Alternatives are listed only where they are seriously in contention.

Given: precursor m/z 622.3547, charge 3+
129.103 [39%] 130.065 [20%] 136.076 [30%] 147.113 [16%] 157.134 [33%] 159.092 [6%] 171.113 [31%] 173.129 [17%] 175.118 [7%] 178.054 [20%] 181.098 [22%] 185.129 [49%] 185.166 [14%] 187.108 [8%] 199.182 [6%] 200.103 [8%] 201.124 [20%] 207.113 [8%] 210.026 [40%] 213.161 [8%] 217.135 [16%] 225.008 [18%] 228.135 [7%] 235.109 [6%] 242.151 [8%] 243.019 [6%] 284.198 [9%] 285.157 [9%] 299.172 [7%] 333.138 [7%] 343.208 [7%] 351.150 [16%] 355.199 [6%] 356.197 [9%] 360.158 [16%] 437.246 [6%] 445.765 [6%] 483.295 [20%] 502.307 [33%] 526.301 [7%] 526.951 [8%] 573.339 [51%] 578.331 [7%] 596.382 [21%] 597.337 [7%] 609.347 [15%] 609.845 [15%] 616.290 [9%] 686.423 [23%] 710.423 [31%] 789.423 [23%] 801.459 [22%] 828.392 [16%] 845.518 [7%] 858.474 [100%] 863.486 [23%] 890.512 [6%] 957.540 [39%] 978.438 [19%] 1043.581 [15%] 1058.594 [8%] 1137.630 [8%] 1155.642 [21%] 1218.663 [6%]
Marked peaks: 129.103: y1-H2O, 147.113: y1, 157.134: a2, 171.113: internal AV, 185.129: b2, 200.103: internal AQ, 201.124: y2-NH3, 228.135: internal LN, 242.151: internal QL, 284.198: b3, 285.157: internal GNL, 299.172: internal VAQ, 355.199: internal PTVG, 356.197: internal QLN, 483.295: b5, 502.307: y5, 573.339: y6, 578.331: y12++, 596.382: b6, 686.423: y7, 710.423: b7, 801.459: y8, 858.474: y9, 890.512: b9-H2O, 957.540: y10, 1058.594: y11, 1137.630: y12-H2O, 1155.642: y12
What it could be:
1) IAVAQLNPTVGDIAGNLAK (prob. 0.99)
PTMs: none
Chemical formula: C82H141N23O26
Mass error: +0.2 ppm

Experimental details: For digestion, trypsin was used. The peptides were measured on Q Exactive.